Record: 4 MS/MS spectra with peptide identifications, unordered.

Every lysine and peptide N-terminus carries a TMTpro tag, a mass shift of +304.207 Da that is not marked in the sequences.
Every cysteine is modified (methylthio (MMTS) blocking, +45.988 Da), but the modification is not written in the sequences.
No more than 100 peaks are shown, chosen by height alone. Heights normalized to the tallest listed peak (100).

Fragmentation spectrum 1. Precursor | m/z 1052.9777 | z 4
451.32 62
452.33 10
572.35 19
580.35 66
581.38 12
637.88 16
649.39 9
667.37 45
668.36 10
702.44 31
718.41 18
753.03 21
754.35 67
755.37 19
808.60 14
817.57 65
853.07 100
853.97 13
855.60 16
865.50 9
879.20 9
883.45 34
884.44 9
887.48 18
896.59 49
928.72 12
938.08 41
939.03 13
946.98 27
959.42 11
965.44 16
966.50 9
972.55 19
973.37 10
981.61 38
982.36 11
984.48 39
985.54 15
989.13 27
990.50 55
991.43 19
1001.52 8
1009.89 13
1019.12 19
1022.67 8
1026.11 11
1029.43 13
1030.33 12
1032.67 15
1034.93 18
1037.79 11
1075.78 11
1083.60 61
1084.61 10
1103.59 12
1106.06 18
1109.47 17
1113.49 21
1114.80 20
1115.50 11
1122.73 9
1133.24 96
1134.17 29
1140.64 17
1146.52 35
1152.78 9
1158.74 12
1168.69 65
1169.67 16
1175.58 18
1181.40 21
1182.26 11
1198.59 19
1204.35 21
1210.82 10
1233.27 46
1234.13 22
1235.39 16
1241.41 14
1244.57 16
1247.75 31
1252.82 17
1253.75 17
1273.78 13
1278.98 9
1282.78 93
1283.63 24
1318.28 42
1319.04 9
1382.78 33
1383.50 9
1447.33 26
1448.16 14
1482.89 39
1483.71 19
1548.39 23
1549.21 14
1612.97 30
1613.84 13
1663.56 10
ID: AEDGHEEAMETEASTSGEVAEVAEEAMETESSEK with an M+1 precursor [very strong, 99%]
Formula: C158[13C]14H273N39[15N]4O74S2
Monoisotopic mass: 4206.8713 Da
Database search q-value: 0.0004
From protein: E3 ubiquitin-protein ligase RNF213 (RNF213, Q63HN8)
Organism: Homo sapiens
Observed mass: 4207.882 Da (M+1 peak)
Order not shown by the fragments: A1-A8
Fragment matches: 451.32 -> y1 | 452.33 -> y1 iso1 | 572.35 -> b8++ | 580.35 -> y2 | 581.38 -> y2 iso1 | 637.88 -> b9++ | 667.37 -> y3 | 668.36 -> y3 iso1 | 702.44 -> b10++ | 753.03 -> b11++ | 754.35 -> y4 | 755.37 -> y4 iso1 | 817.57 -> b12++ | 853.07 -> b13++ | 883.45 -> y5 | 884.44 -> y5 iso1 | 896.59 -> b14++ | 946.98 -> b15++ | 972.55 -> y15++ | 984.48 -> y6 | 985.54 -> y6 iso1 | 990.50 -> b16++ | 1009.89 -> b17-H2O++ | 1019.12 -> b17++ | 1083.60 -> b18++ | 1113.49 -> y7 | 1115.50 -> a8 or y18++ | 1133.24 -> b19++ | 1158.74 -> y19++ | 1168.69 -> b20++ | 1233.27 -> b21++ | 1244.57 -> y8 | 1252.82 -> y21++ | 1282.78 -> b22++ | 1318.28 -> b23++ | 1382.78 -> b24++ | 1447.33 -> b25++ | 1482.89 -> b26++ | 1548.39 -> b27++ | 1612.97 -> b28++

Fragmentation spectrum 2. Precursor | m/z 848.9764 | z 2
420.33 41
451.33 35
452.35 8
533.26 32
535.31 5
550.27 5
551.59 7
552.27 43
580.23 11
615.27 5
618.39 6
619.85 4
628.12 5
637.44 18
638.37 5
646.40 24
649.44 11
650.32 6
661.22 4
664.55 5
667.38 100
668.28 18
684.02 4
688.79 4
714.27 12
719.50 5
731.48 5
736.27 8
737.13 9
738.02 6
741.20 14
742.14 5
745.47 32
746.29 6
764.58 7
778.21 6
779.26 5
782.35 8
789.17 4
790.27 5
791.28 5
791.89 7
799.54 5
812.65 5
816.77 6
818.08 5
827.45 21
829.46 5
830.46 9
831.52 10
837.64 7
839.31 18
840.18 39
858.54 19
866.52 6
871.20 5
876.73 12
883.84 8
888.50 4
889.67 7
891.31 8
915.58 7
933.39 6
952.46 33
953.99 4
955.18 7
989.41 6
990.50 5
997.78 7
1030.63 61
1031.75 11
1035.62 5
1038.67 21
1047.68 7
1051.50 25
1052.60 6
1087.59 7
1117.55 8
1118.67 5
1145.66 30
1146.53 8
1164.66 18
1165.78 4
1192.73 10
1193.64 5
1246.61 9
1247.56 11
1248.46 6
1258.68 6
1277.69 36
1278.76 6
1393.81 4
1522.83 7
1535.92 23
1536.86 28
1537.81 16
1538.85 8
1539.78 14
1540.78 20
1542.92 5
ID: DIIVIGN(deam)DITYR [very strong, 99%]
Formula: C70[13C]7H126N16[15N]2O24
Monoisotopic mass: 1695.9368 Da
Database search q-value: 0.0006
From protein: Acetyl-CoA carboxylase 1 (ACACA, Q13085)
Organism: Homo sapiens
Observed mass: 1695.938 Da
Order not shown by the fragments: T10-Y11
Fragment matches: 420.33 -> y7++ or b1 | 533.26 -> b2 | 535.31 -> y4-NH3 | 552.27 -> y4 | 618.39 -> a3 | 646.40 -> b3 | 667.38 -> y5 | 668.28 -> y5 iso1 | 745.47 -> b4 | 746.29 -> b4 iso1 | 782.35 -> y6 | 830.46 -> a5 | 839.31 -> y7 | 840.18 -> p-H2O++ | 858.54 -> b5 | 915.58 -> b6 | 952.46 -> y8 | 1030.63 -> b7 | 1031.75 -> b7 iso1 | 1051.50 -> y9 | 1052.60 -> y9 iso1 | 1145.66 -> b8 | 1164.66 -> y10 | 1165.78 -> y10 iso1 | 1258.68 -> b9 | 1277.69 -> y11 | 1278.76 -> y11 iso1 | 1522.83 -> b11

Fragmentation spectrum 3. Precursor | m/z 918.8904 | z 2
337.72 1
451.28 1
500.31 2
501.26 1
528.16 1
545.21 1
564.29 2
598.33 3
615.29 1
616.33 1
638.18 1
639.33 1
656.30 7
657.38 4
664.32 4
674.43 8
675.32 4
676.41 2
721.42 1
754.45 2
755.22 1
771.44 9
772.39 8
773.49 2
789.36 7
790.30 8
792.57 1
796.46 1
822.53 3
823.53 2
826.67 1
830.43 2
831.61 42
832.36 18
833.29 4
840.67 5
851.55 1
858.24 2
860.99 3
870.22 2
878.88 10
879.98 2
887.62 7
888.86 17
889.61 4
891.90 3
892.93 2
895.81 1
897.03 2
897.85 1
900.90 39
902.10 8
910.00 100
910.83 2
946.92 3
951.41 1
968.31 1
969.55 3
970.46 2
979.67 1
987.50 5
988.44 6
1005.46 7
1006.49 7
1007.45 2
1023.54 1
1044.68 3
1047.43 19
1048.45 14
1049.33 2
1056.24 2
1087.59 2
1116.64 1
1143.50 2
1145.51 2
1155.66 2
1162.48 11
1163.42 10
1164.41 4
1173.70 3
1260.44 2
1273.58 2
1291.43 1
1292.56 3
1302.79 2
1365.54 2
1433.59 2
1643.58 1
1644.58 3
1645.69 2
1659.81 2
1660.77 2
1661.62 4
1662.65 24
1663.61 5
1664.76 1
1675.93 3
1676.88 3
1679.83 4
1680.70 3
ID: CMMDTDDEVRDR with an M+1 precursor [very strong, 99%]
Formula: C64[13C]7H119N19[15N]2O27S4
Monoisotopic mass: 1834.7643 Da
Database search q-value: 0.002
From protein: Coatomer subunit gamma-2 (COPG2, Q9UBF2)
Organism: Homo sapiens
Observed mass: 1835.766 Da (M+1 peak)
Order not shown by the fragments: C1-D4, T5-D6, E8-D11
Fragment matches: 656.30 -> y5-H2O | 674.43 -> y5 | 675.32 -> y5 iso1 | 771.44 -> y6-H2O | 789.36 -> y6 | 831.61 -> b11++ | 987.50 -> y8-H2O | 988.44 -> y8-NH3 | 1005.46 -> y8 | 1047.43 -> b6 | 1048.45 -> b6 iso1 | 1162.48 -> b7 | 1365.54 -> y11-NH3 | 1644.58 -> b11-NH3 | 1645.69 -> b11-NH3 iso1 | 1661.62 -> b11

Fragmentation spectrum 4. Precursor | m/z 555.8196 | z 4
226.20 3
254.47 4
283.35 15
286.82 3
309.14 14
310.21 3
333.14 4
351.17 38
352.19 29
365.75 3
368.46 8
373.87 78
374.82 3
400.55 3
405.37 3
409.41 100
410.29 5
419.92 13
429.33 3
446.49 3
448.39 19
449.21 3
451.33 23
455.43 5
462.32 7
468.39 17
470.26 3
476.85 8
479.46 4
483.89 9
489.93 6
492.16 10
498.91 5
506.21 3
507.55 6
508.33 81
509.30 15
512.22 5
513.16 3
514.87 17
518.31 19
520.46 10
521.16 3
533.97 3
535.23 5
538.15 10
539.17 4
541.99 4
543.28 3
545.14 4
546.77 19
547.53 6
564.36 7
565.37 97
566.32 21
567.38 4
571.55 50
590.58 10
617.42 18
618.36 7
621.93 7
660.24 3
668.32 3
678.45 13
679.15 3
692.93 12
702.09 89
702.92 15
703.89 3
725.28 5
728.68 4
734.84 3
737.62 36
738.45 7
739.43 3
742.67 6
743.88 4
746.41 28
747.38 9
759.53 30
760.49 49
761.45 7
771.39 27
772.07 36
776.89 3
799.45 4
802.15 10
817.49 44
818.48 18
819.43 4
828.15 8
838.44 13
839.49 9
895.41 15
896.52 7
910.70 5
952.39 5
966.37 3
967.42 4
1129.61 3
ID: VNVEAPDVNLEGLGGK with an M+1 precursor [very strong, 99%]
Formula: C85[13C]14H165N21[15N]4O31
Monoisotopic mass: 2218.2454 Da
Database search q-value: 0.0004
From protein: Neuroblast differentiation-associated protein AHNAK (AHNAK, Q09666)
Organism: Homo sapiens
Observed mass: 2219.249 Da (M+1 peak)
Order not shown by the fragments: V1-N2, P6-V8, N9-E11
Fragment matches: 283.35 -> y3++ | 368.46 -> y5++ | 373.87 -> b4++ | 409.41 -> b5++ | 451.33 -> y1 | 508.33 -> y2 | 509.30 -> y2 iso1 | 518.31 -> b2 | 546.77 -> y8++ | 565.37 -> y3 | 566.32 -> y3 iso1 | 617.42 -> b3 | 618.36 -> b3 iso1 | 678.45 -> y4 | 692.93 -> y11-H2O++ | 702.09 -> y11++ | 737.62 -> y12++ | 746.41 -> b4 | 747.38 -> b4 iso1 | 771.39 -> b12++ | 799.45 -> b5-H2O | 802.15 -> y13++ | 817.49 -> b5 | 818.48 -> b5 iso1

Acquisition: The biological material was derived from Homo sapiens. Sample conditions: strain: neuroblastoma cell line expressing inducible ALK-BirA*; material: cells; extract: streptavidin pull-down of biotinylated proteins. The protease here was trypsin. The spectra come from Orbitrap Fusion Lumos, and fragmentation was by CID. Low-resolution MS/MS; allow 0.5 m/z on fragment masses.